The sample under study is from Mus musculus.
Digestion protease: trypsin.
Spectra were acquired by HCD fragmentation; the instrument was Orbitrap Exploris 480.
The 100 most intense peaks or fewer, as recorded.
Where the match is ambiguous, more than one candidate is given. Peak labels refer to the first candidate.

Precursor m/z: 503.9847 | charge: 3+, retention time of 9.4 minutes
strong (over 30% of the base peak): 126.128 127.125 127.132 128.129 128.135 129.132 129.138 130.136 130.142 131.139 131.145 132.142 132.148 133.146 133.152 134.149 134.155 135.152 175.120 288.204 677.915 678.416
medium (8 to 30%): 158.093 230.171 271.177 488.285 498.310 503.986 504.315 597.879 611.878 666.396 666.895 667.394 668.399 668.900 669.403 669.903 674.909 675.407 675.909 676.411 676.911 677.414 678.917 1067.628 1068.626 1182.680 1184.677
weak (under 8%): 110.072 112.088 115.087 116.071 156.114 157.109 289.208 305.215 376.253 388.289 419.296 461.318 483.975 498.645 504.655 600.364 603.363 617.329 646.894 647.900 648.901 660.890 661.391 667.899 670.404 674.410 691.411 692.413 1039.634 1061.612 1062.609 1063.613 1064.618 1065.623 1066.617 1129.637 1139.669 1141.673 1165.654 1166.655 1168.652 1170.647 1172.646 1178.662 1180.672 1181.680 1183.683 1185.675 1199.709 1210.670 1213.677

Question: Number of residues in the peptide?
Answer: Its length is 7 residues.

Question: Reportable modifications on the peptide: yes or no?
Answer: Yes. Modification list: a TMTpro tag on the N-terminus and a TMTpro tag on K2.

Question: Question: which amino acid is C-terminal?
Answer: Arginine, i.e. R.

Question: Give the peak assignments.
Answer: y1 = 175.120, y2 = 288.204, y4 = 488.285, y5 = 617.329, b1 = 461.318, b5²⁺ = 611.878, y1-H2O = 157.109, y1-NH3 = 158.093, y2-NH3 = 271.177, b5-NH3²⁺ = 603.363, precursor-NH3³⁺ = 498.310, precursor³⁺ = 503.986, imm R-NH3 = 112.088, intact tag = 305.215, reporter ion = 126.128, reporter ion = 127.125, reporter ion = 127.132, reporter ion = 128.129, reporter ion = 128.135, reporter ion = 129.132, reporter ion = 129.138, reporter ion = 130.136, reporter ion = 130.142, reporter ion = 131.139, reporter ion = 131.145, reporter ion = 132.142, reporter ion = 132.148, reporter ion = 133.146, reporter ion = 133.152, reporter ion = 134.149, reporter ion = 134.155, reporter ion = 135.152, y2 isotope = 289.208, precursor-NH3³⁺ isotope = 498.645

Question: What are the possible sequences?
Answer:
1. [+304.2071]-RK[+304.2071]EAELR, fairly high

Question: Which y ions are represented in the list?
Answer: y1, y2, y4 and y5.

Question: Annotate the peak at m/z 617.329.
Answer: That's y5 at m/z 617.329, in other words the last 5 residues (EAELR), charge 1+.

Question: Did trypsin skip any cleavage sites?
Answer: 2; cleavage was missed after R1 and K2.

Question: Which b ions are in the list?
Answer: b1 and b5.